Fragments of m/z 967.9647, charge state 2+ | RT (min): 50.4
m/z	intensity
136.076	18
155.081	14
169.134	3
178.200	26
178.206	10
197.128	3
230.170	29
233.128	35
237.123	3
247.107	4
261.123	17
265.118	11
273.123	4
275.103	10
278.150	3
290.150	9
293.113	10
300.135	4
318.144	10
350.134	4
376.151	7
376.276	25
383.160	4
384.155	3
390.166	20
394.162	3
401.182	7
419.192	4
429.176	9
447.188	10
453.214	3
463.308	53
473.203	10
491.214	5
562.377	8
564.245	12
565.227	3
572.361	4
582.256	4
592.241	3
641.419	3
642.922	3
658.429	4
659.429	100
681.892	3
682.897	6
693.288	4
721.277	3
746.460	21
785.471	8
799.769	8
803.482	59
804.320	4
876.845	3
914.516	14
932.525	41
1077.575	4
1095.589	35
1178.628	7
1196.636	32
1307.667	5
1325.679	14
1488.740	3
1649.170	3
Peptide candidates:
  EYGPYETYEGSPVSK(tmt), 99%
Elemental formula: C85[13C]4H128N17[15N]O30
Error: +0.0 ppm
Cleavages seen: 13 of 14
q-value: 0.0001
Source protein: Ribonucleoside-diphosphate reductase large subunit (Rrm1, P07742)
Residues: 549-563
Organism: Mus musculus
Residues whose order the peaks leave open: E1-Y2
Fragment assignments:
136.076	18	imm. Y
155.081	14	internal GP
169.134	3	internal PV-CO
178.200	26	unknown
178.206	10	unknown
197.128	3	internal PV
230.170	29	intact tag
233.128	35	internal PY-CO
237.123	3	unknown
247.107	4	unknown
261.123	17	internal PY
265.118	11	a2
273.123	4	unknown
275.103	10	b2-H2O
278.150	3	unknown
290.150	9	unknown
293.113	10	b2
300.135	4	unknown
318.144	10	internal YGP
350.134	4	b3
376.151	7	internal YET-H2O
376.276	25	y1
383.160	4	unknown
384.155	3	unknown
390.166	20	internal PYE
394.162	3	internal YET
401.182	7	unknown
419.192	4	a4
429.176	9	b4-H2O
447.188	10	b4
453.214	3	unknown
463.308	53	y2
473.203	10	unknown
491.214	5	internal PYET
562.377	8	y3
564.245	12	unknown
565.227	3	unknown
572.361	4	unknown
582.256	4	unknown
592.241	3	b5-H2O
641.419	3	y4-H2O
642.922	3	unknown
658.429	4	unknown
659.429	100	y4
681.892	3	unknown
682.897	6	unknown
693.288	4	unknown
721.277	3	b6-H2O
746.460	21	y5
785.471	8	y6-H2O
799.769	8	unknown
803.482	59	y6
804.320	4	unknown
876.845	3	unknown
914.516	14	y7-H2O
932.525	41	y7
1077.575	4	y8-H2O
1095.589	35	y8
1178.628	7	y9-H2O
1196.636	32	y9
1307.667	5	y10-H2O
1325.679	14	y10
1488.740	3	y11
1649.170	3	unknown

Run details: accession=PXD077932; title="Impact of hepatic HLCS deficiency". The sample is from Mus musculus. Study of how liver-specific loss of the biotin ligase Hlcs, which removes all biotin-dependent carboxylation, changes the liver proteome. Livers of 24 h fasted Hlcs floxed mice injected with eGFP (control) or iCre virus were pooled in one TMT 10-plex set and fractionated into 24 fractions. Conditions of this sample: run type: fraction series; material: liver; genotype: Hlcs floxed; time: 24 h fasted; tmt mix: eGFP-injected control and iCre-injected Hlcs liver knockout; fraction: 7. Proteolytic enzyme: trypsin. Acquired on Orbitrap Fusion Lumos with HCD.